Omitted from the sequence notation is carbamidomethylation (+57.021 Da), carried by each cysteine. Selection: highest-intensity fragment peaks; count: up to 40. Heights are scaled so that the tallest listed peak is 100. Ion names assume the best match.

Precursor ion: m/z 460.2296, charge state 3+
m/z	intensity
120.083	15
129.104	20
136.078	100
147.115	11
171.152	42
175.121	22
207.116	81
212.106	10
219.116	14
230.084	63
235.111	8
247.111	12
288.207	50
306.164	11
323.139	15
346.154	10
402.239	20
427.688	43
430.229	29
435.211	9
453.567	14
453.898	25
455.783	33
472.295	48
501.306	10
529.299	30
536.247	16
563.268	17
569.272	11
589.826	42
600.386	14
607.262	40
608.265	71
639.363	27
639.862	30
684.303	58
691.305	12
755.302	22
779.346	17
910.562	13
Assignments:
175.121 y1
306.164 y2
430.229 b4
435.211 y3
501.306 a5
529.299 b5
563.268 y4
779.346 y6
Proposed peptide: RAMAVASEQEMR
Match confidence: 0.90
Chemical formula: C54H95N19O19S2
Error: +12.8 ppm
Explained intensity: 13%
Cleavages seen: 7 of 11
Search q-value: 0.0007
From protein: Flotillin-like protein FloA (yqfA, A0A1D2LVS8)
Residues: 258-269
Taxon: Brochothrix thermosphacta
Precursor neutral mass: 1377.667 Da

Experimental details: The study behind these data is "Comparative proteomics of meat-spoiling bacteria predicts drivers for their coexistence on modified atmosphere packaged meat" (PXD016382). The proteins had been digested by trypsin. The instrument in this experiment was Q Exactive HF-X; ions were fragmented by HCD.